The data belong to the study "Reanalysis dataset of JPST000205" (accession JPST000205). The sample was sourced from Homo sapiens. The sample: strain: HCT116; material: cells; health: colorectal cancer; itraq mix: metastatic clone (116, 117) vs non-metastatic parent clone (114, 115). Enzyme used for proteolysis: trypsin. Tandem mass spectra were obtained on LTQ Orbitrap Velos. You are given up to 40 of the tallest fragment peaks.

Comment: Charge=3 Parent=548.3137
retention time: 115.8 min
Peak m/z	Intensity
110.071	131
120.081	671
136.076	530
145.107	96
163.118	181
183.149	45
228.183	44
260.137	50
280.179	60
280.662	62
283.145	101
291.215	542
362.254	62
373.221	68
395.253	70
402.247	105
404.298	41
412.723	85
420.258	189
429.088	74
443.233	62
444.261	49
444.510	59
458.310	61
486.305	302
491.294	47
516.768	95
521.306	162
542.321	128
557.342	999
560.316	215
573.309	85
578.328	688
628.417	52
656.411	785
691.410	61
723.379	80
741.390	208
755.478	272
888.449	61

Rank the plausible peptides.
{"[+144.1021]-DLLAVVFYGTEK[+144.1021]": "confident"}

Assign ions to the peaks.
120.08	Imm-F
136.08	Imm-Y
260.14	b1
280.66	y4-H2O²⁺
291.22	y1
373.22	b2
402.25	y2-H2O
420.26	y2
458.31	a3
486.31	b3
521.31	y3
557.34	b4
560.32	y4-H2O
578.33	y4
628.42	a5
656.41	b5
723.38	y5-H2O
741.39	y5
755.48	b6

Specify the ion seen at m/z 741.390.
m/z 741.390 is y5: the last 5 residues (YGTEK), charge 1+.

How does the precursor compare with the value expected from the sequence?
m/z calculated: 548.3147. Resulting error: -1.7 ppm.

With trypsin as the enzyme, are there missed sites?
None present.

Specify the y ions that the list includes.
y1, y2, y3, y4 and y5.